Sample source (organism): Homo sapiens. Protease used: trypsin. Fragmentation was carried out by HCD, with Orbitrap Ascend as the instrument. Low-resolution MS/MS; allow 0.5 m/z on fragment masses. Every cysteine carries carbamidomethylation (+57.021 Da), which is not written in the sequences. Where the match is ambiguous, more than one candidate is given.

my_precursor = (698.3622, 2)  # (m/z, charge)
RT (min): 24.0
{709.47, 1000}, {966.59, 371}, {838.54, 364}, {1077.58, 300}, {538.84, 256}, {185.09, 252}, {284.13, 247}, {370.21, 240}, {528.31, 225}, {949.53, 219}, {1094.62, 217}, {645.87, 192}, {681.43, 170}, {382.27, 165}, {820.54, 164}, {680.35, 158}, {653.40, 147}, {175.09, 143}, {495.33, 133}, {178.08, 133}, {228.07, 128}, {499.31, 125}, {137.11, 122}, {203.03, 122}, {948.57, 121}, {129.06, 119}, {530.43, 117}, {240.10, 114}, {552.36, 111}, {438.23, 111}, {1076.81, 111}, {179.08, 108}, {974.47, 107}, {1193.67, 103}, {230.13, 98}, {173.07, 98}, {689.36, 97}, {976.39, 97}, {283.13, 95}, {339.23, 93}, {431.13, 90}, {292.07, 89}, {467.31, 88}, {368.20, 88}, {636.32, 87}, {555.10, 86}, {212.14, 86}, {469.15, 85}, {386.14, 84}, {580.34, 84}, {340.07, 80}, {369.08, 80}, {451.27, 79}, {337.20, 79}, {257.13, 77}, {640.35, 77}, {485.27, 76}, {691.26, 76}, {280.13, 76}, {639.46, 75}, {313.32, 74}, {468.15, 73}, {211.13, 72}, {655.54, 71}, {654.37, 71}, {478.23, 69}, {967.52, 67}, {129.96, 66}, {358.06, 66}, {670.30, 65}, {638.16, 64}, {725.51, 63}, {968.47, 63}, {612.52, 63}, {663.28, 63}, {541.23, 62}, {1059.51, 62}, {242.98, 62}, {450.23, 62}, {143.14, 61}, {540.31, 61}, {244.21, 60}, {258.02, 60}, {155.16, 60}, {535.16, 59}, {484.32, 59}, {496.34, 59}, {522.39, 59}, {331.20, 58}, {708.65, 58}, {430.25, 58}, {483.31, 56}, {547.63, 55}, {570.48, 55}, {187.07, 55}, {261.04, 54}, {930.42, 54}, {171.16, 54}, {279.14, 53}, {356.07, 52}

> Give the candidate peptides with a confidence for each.
TTVQQEPLESGAK[Label:13C(6)15N(2)]
Match probability: 99%

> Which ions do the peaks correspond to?
137.11,y1-H2O
155.16,y1
175.09,a2
185.09,b2-H2O
203.03,b2
283.13,y3
284.13,b3-H2O
370.21,y4
430.25,b4
499.31,y5
530.43,a5
540.31,b5-H2O
541.23,b5-NH3
612.52,y6
670.30,b6-NH3
689.36,precursor-H2O(2+)
709.47,y7
820.54,y8-H2O
838.54,y8
948.57,y9-H2O
949.53,y9-NH3
966.59,y9
967.52,y9 iso1
1077.58,y10-NH3
1094.62,y10
1193.67,y11

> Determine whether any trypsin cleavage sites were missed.
No missed sites.

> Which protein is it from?
YLP motif-containing protein 1 (YLPM1, P49750), residues 258 to 270.